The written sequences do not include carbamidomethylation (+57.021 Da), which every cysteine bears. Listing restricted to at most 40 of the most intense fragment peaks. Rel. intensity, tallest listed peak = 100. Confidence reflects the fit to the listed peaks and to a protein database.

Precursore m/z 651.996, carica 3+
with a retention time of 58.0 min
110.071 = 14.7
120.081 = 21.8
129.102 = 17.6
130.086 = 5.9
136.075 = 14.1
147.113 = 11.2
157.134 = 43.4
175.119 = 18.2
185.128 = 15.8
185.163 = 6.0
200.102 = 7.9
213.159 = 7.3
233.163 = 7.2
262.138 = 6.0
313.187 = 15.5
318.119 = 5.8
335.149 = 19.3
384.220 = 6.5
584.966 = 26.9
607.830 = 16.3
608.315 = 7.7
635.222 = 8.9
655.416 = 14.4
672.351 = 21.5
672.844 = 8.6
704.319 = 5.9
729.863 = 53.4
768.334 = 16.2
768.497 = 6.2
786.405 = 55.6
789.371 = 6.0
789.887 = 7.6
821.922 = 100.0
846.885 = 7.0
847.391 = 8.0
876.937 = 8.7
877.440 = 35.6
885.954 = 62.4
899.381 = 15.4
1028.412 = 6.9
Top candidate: KAQLTLLGTEMDYVEDK - 0.90
Mods: none; Explained intensity: 15%; Bond coverage: 7 of 16; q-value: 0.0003; Observed mass: 1952.966 Da; Order taken from the database: K1-L6, G8-T9, D12-E15
Fragment annotation:
y1-H2O 129.102
y1-NH3 130.086
Imm-Y 136.075
y1 147.113
y2 262.138
b6 655.416
y6 768.334
b7 768.497
y7 899.381
y8 1028.412

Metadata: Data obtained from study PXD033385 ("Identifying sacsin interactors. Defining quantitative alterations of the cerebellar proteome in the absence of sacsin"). The study's record names Homo sapiens and Mus musculus. The proteins had been digested by trypsin. Fragmentation: HCD.